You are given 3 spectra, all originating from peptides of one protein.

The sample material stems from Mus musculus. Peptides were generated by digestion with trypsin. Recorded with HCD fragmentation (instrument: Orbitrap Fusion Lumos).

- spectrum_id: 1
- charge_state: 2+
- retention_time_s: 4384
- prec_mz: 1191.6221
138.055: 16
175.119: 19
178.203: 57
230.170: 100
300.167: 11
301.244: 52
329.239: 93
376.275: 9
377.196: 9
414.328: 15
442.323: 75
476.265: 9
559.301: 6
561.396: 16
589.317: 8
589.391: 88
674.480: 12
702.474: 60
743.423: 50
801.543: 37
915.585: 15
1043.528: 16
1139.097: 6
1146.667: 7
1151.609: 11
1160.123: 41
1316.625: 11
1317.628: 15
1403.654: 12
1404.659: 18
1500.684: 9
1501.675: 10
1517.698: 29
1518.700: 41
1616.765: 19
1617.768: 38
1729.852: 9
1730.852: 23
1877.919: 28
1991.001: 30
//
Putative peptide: (tmt)-VIFLVNSGSEANDLAM(ox)VMAR - 0.98
Fragment annotation:
m/z 175.119: y1
m/z 377.196: y3
m/z 476.265: y4
m/z 329.239: b1
m/z 442.323: b2
m/z 589.391: b3
m/z 702.474: b4
m/z 801.543: b5
m/z 915.585: b6
m/z 1146.667: b9
m/z 559.301: y5-CH4SO
m/z 743.423: y7-CH4SO
m/z 1043.528: y10-CH4SO
m/z 1316.625: y13-CH4SO
m/z 1403.654: y14-CH4SO
m/z 1517.698: y15-CH4SO
m/z 1616.765: y16-CH4SO
m/z 1729.852: y17-CH4SO
m/z 301.244: a1
m/z 414.328: a2
m/z 561.396: a3
m/z 674.480: a4
m/z 230.170: whole tag
m/z 1317.628: y13-CH4SO isotope
m/z 1404.659: y14-CH4SO isotope
m/z 1518.700: y15-CH4SO isotope

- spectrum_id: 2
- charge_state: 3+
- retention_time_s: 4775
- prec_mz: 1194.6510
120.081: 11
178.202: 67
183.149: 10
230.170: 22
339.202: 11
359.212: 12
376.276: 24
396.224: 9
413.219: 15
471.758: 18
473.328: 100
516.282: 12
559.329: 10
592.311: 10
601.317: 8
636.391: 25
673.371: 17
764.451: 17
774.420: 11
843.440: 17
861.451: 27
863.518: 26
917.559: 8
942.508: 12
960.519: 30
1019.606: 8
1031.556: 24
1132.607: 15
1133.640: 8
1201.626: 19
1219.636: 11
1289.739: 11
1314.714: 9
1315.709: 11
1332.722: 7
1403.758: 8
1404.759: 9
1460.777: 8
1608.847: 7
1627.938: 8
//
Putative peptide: (tmt)-DTLNTSVATSIAGFFAEPIQGVNGVVQYPK(tmt) - 0.99
Fragment annotation:
m/z 376.276: y1
m/z 473.328: y2
m/z 636.391: y3
m/z 764.451: y4
m/z 863.518: y5
m/z 1019.606: y7
m/z 1289.739: y10
m/z 1627.938: y13
m/z 1404.759: y25++
m/z 559.329: b3
m/z 673.371: b4
m/z 774.420: b5
m/z 861.451: b6
m/z 960.519: b7
m/z 1031.556: b8
m/z 1132.607: b9
m/z 1219.636: b10
m/z 1332.722: b11
m/z 1403.758: b12
m/z 1460.777: b13
m/z 843.440: b6-H2O
m/z 942.508: b7-H2O
m/z 1201.626: b10-H2O
m/z 1314.714: b11-H2O
m/z 339.202: internal PIQ
m/z 396.224: internal PIQG
m/z 120.081: immonium F
m/z 230.170: whole tag
m/z 1315.709: b11-H2O isotope

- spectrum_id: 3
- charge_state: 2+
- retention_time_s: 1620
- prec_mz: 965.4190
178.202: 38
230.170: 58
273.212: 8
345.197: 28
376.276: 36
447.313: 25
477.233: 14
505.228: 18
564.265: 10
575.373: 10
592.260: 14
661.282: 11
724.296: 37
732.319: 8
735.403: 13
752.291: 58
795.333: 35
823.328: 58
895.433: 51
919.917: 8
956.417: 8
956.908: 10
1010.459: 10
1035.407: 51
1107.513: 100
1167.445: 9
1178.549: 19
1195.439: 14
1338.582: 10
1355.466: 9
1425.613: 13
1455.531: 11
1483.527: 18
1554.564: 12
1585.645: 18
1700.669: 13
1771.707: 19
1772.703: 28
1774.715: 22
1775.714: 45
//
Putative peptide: (tmt)-DC(cam)SC(cam)APDC(cam)C(cam)QAK(tmt) - 0.99
Fragment annotation:
m/z 376.276: y1
m/z 447.313: y2
m/z 575.373: y3
m/z 735.403: y4
m/z 895.433: y5
m/z 1010.459: y6
m/z 1107.513: y7
m/z 1178.549: y8
m/z 1338.582: y9
m/z 1425.613: y10
m/z 1585.645: y11
m/z 345.197: b1
m/z 505.228: b2
m/z 592.260: b3
m/z 752.291: b4
m/z 823.328: b5
m/z 1035.407: b7
m/z 1195.439: b8
m/z 1355.466: b9
m/z 1483.527: b10
m/z 1554.564: b11
m/z 661.282: y9-NH3++
m/z 477.233: a2
m/z 564.265: a3
m/z 724.296: a4
m/z 795.333: a5
m/z 1167.445: a8
m/z 1455.531: a10
m/z 956.417: parent-H2O++
m/z 956.908: parent-NH3++
m/z 230.170: whole tag

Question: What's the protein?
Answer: Alanine--glyoxylate aminotransferase 2, mitochondrial (Agxt2, Q3UEG6).

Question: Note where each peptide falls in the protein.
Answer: VIFLVNSGSEANDLAMVMAR (162-181), DCSCAPDCCQAK (250-261), DTLNTSVATSIAGFFAEPIQGVNGVVQYPK (270-299).

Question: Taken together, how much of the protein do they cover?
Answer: 12% coverage, from 62 of 513 residues.